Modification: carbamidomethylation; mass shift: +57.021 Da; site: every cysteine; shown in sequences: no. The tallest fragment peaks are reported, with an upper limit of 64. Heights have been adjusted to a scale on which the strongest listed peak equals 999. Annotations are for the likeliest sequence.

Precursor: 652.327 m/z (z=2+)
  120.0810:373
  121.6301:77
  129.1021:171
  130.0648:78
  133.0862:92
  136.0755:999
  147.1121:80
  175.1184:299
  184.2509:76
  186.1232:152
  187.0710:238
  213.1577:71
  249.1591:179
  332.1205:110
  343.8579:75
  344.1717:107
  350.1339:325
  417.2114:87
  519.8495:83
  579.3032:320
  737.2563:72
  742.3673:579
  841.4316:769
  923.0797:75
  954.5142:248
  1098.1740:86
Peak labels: 175.1184 = y1 +R; 579.3032 = y4 +FAW; 742.3673 = y5 +Y; 841.4316 = y6 +V; 954.5142 = y7 +I; 187.0710 = b2 +EG; 350.1339 = b3 +Y; 344.1717 = y2-NH3; 332.1205 = b3-H2O; 213.1577 = internal-IV; 120.0810 = F immonium; 136.0755 = Y immonium
Peptide matches:
#1 EGYIVYFAWR [0.99]
Modified residues: none; Formula: C65H86N14O15; Calculated monoisotopic mass: 1302.6397 Da; Share of listed intensity explained: 76%; From protein: Cholesterol oxidase (ASPBRDRAFT_204420, A0A1L9URA2); Species: Aspergillus brasiliensis; Neutral mass: 1302.639 Da

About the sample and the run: Origin (species): Aspergillus brasiliensis CBS 101740. Sample details: strain: CBS 101740; material: conidia; treatment: pulsed light; dose: 1.24 J/cm2. The proteins were cleaved with trypsin. Spectra from Q Exactive HF.